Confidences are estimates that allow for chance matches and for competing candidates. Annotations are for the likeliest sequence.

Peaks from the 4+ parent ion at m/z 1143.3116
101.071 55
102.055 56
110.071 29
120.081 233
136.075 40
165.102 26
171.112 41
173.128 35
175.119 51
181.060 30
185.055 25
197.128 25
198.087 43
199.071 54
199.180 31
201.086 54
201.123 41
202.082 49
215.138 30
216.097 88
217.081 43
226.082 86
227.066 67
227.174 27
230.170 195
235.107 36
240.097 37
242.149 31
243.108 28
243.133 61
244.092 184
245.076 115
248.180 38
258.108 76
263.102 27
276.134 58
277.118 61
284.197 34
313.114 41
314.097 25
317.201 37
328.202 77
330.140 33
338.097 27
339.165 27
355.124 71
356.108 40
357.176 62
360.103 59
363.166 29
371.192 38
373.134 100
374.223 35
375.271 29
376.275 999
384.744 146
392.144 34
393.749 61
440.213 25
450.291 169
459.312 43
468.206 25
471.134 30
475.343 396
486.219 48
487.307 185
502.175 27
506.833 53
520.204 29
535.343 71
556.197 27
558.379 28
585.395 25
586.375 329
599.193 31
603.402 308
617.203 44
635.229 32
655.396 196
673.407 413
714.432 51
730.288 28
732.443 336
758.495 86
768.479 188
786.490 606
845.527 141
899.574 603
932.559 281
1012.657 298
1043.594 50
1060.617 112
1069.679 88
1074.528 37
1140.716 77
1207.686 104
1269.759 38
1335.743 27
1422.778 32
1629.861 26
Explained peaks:
* 101.071 = imm Q
* 102.055 = imm E
* 120.081 = imm F
* 171.112 = int(GL)
* 173.128 = int(SI-CO)
* 198.087 = int(SQ-H2O)
* 199.071 = int(SE-H2O)
* 199.180 = int(II-CO)
* 201.086 = int(AE)
* 201.123 = int(SI)
* 202.082 = int(NS)
* 215.138 = int(EL-CO)
* 216.097 = int(SQ)
* 217.081 = int(SE)
* 226.082 = int(EN-H2O)
* 227.066 = int(ED-H2O)
* 227.174 = int(II)
* 230.170 = intact tag
* 235.107 = int(DF-CO)
* 240.097 = int(EQ-H2O)
* 242.149 = int(IGA)
* 243.108 = int(QN)
* 243.133 = int(EL)
* 244.092 = int(EN)
* 245.076 = int(ED)
* 258.108 = int(EQ)
* 263.102 = int(DF)
* 276.134 = int(QF)
* 277.118 = int(FE)
* 284.197 = int(IIG)
* 317.201 = b(1)
* 330.140 = int(QNS)
* 339.165 = int(NEL-H2O)
* 355.124 = int(ENE-H2O)
* 357.176 = int(NEL)
* 360.103 = int(DED)
* 363.166 = int(SQF)
* 371.192 = int(LEQ)
* 373.134 = int(ENE)
* 374.223 = b(2)
* 376.275 = y(1)
* 392.144 = int(EDF)
* 459.312 = a(3)
* 475.343 = y(2)
* 486.219 = int(ENEL)
* 487.307 = b(3)
* 520.204 = int(FENE)
* 558.379 = a(4)
* 585.395 = y(3)-H2O
* 586.375 = b(4)
* 603.402 = y(3)
* 655.396 = b(5)-H2O
* 673.407 = b(5)
* 714.432 = y(4)-H2O
* 732.443 = y(4)
* 758.495 = a(6)
* 768.479 = b(6)-H2O
* 786.490 = b(6)
* 845.527 = y(5)
* 899.574 = b(7)
* 932.559 = y(6)
* 1012.657 = b(8)
* 1043.594 = y(7)-NH3
* 1060.617 = y(7)
* 1069.679 = b(9)
* 1140.716 = b(10)
* 1207.686 = y(8)
* 1269.759 = b(11)
* 1335.743 = y(9)
* 1422.778 = y(10)
Peptide: (+229.16)-SGLVSIIIGAEDEDFENELEANSEDQNSQFQSLEQVK(+229.16) 0.99
Mods: a TMT 6/10/11-plex tag on the N-terminus and a TMT 6/10/11-plex tag on K37
Molecular formula: C190[13C]8H311N47[15N]2O74
Precursor error: -2.5 ppm
Backbone bonds with an ion: 21 of 36
Protein's organism: Mus musculus

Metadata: Species of origin: Mus musculus. The sample: material: CD4+ T cell blasts; extract: streptavidin affinity purification; mixed: p110δ-AviTag vs control pull-down, unstimulated vs TCR-stimulated. Proteolytic enzyme: trypsin. Mass spectrometer: Q Exactive Plus. Fragmentation method: HCD.